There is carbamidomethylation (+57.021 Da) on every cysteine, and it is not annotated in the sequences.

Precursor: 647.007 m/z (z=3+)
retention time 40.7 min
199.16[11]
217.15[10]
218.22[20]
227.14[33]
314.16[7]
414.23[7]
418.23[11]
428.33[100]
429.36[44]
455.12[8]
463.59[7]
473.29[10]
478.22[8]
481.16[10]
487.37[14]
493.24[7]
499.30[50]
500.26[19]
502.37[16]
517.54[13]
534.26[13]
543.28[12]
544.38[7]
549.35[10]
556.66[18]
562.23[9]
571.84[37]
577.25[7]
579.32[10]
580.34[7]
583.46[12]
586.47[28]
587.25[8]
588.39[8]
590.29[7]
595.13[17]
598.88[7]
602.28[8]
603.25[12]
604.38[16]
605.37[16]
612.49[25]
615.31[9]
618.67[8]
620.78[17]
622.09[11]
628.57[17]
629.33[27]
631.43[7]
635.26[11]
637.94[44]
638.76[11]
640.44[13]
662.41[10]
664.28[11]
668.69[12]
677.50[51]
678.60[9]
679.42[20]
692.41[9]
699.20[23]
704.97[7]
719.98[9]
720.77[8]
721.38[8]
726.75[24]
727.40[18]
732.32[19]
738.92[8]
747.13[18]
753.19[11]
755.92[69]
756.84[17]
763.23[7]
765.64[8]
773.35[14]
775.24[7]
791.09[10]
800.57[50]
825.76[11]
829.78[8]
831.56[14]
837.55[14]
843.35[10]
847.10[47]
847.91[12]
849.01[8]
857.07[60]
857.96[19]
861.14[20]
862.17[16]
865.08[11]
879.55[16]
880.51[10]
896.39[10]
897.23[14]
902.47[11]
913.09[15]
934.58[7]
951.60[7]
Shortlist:
1. IIIM[Oxidation]VLENHQQADGSVR (confident, 99%)
Monoisotopic mass: 1937.9993 Da; Protein: Serine--tRNA ligase (serS, U1ETA8); Position in protein: 389-405; Protein's organism: Cutibacterium granulosum; Precursor neutral mass: 1937.999 Da
Matched peaks: 199.16 a2, 227.14 b2, 418.23 y4, 487.37 b4, 499.30 y9++, 571.84 y15+++, 586.47 b5, 604.38 y6 or b10++, 620.78 y11++, 677.50 y12++, 726.75 y13++, 732.32 y7, 800.57 y14++, 857.07 y15++

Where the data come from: The sample analysed here came from Cutibacterium granulosum DSM 20700. Enzymatic digestion was performed using trypsin. Note that the data were acquired on Orbitrap Fusion Lumos with CID fragmentation. Fragment masses are of low resolution, good to about 0.5 m/z.